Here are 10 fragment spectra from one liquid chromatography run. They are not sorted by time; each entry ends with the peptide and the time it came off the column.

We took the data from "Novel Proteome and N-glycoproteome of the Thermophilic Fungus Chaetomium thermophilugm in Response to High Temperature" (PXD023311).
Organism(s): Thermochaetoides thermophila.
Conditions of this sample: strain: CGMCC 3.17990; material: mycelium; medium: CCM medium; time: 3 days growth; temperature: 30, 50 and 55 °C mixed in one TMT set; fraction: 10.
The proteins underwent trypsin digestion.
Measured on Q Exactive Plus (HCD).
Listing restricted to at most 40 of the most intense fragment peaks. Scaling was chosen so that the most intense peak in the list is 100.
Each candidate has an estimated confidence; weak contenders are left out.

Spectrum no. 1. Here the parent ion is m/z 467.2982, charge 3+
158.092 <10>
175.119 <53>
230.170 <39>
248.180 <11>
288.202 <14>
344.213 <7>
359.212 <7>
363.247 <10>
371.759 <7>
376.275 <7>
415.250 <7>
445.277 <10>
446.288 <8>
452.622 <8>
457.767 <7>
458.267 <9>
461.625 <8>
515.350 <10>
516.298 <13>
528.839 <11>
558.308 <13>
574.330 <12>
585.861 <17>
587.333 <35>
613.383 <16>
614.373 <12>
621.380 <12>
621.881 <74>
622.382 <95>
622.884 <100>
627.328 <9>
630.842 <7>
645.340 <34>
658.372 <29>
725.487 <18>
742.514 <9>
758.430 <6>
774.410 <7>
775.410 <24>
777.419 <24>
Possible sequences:
#1 [+229.1629]-NATAAPIK[+229.1629]R - 0.99
Ion assignments:
ion	m/z
y1	175.12
y4	742.51
y4^2+	371.76
y8^2+	528.84
b1	344.21
b2	415.25
b3	516.30
b4	587.33
b5	658.37
b8^2+	613.38
y1-NH3	158.09
y2-NH3	515.35
y4-NH3	725.49
y4-NH3^2+	363.25
parent-NH3^3+	461.63
cleaved tag	230.17
RT: 8.9 min

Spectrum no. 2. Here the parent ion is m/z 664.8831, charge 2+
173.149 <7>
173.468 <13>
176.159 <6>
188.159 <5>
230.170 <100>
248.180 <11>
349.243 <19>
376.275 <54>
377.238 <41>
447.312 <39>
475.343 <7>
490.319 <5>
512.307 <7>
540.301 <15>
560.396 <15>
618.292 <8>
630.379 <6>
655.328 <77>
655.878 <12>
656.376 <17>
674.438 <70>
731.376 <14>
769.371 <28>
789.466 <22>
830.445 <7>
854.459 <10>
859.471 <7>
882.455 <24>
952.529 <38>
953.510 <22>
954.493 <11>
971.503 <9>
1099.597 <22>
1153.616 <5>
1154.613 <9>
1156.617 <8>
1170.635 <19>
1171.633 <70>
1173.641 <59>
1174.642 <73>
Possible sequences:
#1 [+229.1629]-FYDNLAK[+229.1629] - 0.99
Ion assignments:
ion	m/z
y1	376.28
y2	447.31
y3	560.40
y4	674.44
y5	789.47
y6	952.53
b1	377.24
b2	540.30
b3	655.33
b4	769.37
b5	882.46
a1	349.24
a2	512.31
a5	854.46
parent-H2O^2+	655.88
parent-NH3^2+	656.38
cleaved tag	230.17
RT: 22.4 min

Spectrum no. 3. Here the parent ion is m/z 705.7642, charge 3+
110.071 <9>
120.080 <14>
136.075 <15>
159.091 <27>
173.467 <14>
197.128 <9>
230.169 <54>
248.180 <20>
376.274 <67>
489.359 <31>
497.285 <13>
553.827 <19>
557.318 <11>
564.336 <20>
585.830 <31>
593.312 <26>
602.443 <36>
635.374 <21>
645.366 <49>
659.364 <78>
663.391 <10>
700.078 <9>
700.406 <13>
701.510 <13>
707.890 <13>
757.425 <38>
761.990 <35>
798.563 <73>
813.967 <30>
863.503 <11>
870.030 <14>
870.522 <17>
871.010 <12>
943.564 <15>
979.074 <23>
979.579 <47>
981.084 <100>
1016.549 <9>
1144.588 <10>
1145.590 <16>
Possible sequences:
#1 [+229.1629]-FTDK[+229.1629]YGFPVIIK[+229.1629] - 0.99
Ion assignments:
ion	m/z
y1	376.27
y2	489.36
y3	602.44
y4	701.51
y5	798.56
y9^2+	761.99
y11^2+	870.03
b3	593.31
b5^2+	557.32
b6^2+	585.83
b7^2+	659.36
b8^2+	707.89
b9^2+	757.43
b10^2+	813.97
int PV	197.13
imm. F	120.08
imm. Y	136.08
cleaved tag	230.17
RT: 30.3 min

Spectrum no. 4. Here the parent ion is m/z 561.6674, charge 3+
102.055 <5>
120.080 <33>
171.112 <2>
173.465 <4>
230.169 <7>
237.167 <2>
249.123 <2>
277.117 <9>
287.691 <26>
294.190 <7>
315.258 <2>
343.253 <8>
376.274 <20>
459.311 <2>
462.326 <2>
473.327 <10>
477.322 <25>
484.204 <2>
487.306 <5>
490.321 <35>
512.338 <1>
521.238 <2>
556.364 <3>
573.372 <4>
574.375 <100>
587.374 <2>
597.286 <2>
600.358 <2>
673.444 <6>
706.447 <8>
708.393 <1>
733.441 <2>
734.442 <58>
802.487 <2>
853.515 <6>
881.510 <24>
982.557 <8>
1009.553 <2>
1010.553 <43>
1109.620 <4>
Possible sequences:
#1 [+229.1629]-LFPFFEVPTK[+229.1629] - 0.99
Ion assignments:
ion	m/z
y1	376.27
y2	477.32
y3	574.38
y3^2+	287.69
y4	673.44
y5	802.49
b1	343.25
b2	490.32
b3	587.37
b4	734.44
b5	881.51
b6	1010.55
b7	1109.62
y2-H2O	459.31
y3-H2O	556.36
a1	315.26
a2	462.33
a4	706.45
a5	853.52
a6	982.56
int FE-CO	249.12
int FE	277.12
int PFFE	521.24
imm. E	102.06
imm. F	120.08
cleaved tag	230.17
RT: 35.3 min

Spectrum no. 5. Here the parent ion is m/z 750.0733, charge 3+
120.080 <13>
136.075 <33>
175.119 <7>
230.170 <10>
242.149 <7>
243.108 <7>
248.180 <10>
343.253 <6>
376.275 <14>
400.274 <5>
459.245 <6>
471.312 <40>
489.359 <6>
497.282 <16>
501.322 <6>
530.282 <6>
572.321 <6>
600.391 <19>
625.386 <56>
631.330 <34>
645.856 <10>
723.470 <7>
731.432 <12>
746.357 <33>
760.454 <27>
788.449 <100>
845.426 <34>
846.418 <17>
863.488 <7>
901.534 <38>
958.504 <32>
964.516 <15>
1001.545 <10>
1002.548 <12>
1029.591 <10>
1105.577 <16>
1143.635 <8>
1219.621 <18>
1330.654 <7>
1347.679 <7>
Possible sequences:
#1 [+229.1629]-LGAPGYIQNFLVDTAHFR - 0.99
Ion assignments:
ion	m/z
y1	175.12
y3	459.25
y4	530.28
y5	631.33
y6	746.36
y7	845.43
y8	958.50
y9	1105.58
y10	1219.62
y11	1347.68
b1	343.25
b2	400.27
b3	471.31
b5	625.39
b6	788.45
b7	901.53
b8	1029.59
b9	1143.64
y11-NH3	1330.65
a6	760.45
int IQ	242.15
int QN	243.11
imm. F	120.08
imm. Y	136.08
cleaved tag	230.17
RT: 33.6 min

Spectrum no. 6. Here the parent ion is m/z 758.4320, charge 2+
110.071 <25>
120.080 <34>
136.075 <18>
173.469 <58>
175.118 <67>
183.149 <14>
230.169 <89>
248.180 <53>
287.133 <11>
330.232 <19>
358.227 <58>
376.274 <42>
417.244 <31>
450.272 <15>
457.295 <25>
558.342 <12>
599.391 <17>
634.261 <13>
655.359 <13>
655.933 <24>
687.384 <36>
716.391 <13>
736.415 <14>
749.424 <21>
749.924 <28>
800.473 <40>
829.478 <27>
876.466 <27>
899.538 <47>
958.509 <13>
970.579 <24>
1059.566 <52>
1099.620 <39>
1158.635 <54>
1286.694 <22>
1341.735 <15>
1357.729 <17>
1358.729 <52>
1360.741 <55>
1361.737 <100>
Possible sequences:
#1 [+229.1629]-QVTELVAELER - 0.99
Ion assignments:
ion	m/z
y1	175.12
y3	417.24
y6	716.39
y7	829.48
y8	958.51
y9	1059.57
y10	1158.64
b1	358.23
b2	457.30
b3	558.34
b4	687.38
b5	800.47
b6	899.54
b7	970.58
b8	1099.62
b10	1341.74
y2-NH3	287.13
a1	330.23
parent-H2O^2+	749.42
parent-NH3^2+	749.92
cleaved tag	230.17
RT: 30.5 min

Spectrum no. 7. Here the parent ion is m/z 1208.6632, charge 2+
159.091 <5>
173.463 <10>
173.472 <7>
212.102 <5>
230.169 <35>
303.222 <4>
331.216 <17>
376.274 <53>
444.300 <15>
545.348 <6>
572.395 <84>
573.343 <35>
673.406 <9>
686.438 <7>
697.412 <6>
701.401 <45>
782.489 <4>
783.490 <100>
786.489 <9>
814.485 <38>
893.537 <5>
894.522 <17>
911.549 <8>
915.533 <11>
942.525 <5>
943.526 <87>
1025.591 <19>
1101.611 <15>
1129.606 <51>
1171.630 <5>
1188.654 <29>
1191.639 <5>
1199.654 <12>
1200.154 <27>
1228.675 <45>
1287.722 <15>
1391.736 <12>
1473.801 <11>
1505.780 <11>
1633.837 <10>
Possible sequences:
#1 [+229.1629]-TLEQLEWVYNQPNPVK[+229.1629] - 0.99
Ion assignments:
ion	m/z
y1	376.27
y3	572.40
y4	686.44
y5	783.49
y6	911.55
y7	1025.59
y8	1188.65
y9	1287.72
y10	1473.80
b1	331.22
b2	444.30
b3	573.34
b4	701.40
b5	814.49
b6	943.53
b7	1129.61
b8	1228.68
b9	1391.74
b10	1505.78
b11	1633.84
y6-NH3	894.52
y8-NH3	1171.63
a1	303.22
a3	545.35
a4	673.41
a5	786.49
a6	915.53
a7	1101.61
parent-H2O^2+	1199.65
parent-NH3^2+	1200.15
int PN	212.10
imm. W	159.09
cleaved tag	230.17
RT: 31.0 min

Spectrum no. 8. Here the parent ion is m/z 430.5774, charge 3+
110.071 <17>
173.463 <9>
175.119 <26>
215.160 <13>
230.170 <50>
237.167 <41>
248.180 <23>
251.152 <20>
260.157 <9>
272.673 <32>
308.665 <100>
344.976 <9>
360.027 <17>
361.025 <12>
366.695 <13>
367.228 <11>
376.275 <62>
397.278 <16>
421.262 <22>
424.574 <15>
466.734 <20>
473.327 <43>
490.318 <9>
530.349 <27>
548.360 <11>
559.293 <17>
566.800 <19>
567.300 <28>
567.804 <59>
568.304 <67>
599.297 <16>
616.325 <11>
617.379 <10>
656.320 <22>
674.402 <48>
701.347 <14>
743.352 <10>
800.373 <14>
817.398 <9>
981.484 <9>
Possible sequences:
#1 [+229.1629]-RDDGSGPK[+229.1629] - 0.99
Ion assignments:
ion	m/z
y1	376.28
y2	473.33
y2^2+	237.17
y3	530.35
y4	617.38
y5	674.40
b2^2+	251.15
b3	616.33
b3^2+	308.67
b6	817.40
b3-NH3	599.30
b4-NH3	656.32
b5-NH3	743.35
b6-NH3	800.37
parent-H2O^3+	424.57
cleaved tag	230.17
RT: 6.3 min

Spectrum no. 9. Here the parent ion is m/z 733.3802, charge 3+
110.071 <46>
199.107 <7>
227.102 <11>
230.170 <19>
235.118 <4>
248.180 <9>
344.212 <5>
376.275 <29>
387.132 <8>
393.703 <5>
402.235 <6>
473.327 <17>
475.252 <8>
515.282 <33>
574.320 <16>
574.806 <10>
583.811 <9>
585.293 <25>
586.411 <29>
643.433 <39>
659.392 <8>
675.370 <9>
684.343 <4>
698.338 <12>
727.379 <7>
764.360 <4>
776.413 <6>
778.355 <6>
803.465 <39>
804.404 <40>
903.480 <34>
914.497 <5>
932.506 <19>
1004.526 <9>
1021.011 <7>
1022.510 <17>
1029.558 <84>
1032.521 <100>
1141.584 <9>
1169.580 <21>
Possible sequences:
#1 [+229.1629]-NMVTEVEHPEC[+57.0215]GPIK[+229.1629] - 0.99
Ion assignments:
ion	m/z
y1	376.28
y3	586.41
y4	643.43
y5	803.47
y5^2+	402.24
y6	932.51
y7	1029.56
y7^2+	515.28
y8^2+	583.81
b1	344.21
b2	475.25
b3	574.32
b4	675.37
b5	804.40
b6	903.48
b7	1032.52
b8	1169.58
b8^2+	585.29
b10^2+	698.34
b11^2+	778.36
y6-H2O	914.50
y8-H2O^2+	574.81
a5	776.41
a7	1004.53
a8	1141.58
parent-H2O^3+	727.38
int PE-CO	199.11
int PE	227.10
int HP	235.12
int PEC[+57.0215]	387.13
imm. H	110.07
cleaved tag	230.17
RT: 18.8 min

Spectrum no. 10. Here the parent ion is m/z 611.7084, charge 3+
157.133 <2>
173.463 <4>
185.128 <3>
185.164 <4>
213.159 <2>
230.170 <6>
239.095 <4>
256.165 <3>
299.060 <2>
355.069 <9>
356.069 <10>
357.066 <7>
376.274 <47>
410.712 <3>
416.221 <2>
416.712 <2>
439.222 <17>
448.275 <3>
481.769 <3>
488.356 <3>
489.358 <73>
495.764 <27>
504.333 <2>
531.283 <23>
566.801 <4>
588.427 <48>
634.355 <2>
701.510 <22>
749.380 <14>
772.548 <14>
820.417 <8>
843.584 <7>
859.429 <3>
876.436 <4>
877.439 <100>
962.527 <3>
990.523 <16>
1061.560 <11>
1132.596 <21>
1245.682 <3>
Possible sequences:
#1 [+229.1629]-AFWDAGLAALVLK[+229.1629] - 0.90
Ion assignments:
ion	m/z
y1	376.27
y2	489.36
y3	588.43
y4	701.51
y5	772.55
y6	843.58
b2	448.28
b3	634.36
b4	749.38
b5	820.42
b6	877.44
b7	990.52
b8	1061.56
b9	1132.60
b10	1245.68
b6-H2O	859.43
a7	962.53
int LA-CO	157.13
int LA	185.13
int LV-CO	185.16
int LV	213.16
int LAA	256.17
cleaved tag	230.17
RT: 36.6 min